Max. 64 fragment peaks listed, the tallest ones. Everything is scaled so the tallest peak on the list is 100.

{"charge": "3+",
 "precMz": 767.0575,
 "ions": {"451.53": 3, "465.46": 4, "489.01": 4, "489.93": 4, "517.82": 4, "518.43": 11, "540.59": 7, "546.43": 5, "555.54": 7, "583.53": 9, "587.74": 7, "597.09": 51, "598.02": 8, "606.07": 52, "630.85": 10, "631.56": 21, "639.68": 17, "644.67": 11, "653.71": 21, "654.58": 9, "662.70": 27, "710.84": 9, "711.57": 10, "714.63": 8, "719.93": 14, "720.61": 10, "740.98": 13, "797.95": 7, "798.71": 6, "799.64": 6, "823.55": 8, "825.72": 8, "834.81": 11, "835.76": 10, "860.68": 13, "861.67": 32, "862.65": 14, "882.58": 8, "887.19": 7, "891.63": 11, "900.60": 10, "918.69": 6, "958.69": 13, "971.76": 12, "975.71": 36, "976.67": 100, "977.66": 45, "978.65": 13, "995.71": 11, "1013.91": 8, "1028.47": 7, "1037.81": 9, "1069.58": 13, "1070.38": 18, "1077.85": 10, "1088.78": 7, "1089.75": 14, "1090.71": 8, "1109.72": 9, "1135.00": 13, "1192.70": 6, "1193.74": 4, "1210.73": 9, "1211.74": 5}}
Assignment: unidentified

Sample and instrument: organism=Homo sapiens. Sample details: strain: MDA-MB-231; material: cells; extract: avidin pulldown of biotinylated proteins. The proteins were cleaved with trypsin. Instrument: LTQ Orbitrap Velos. Fragment m/z values are accurate only to about 0.5.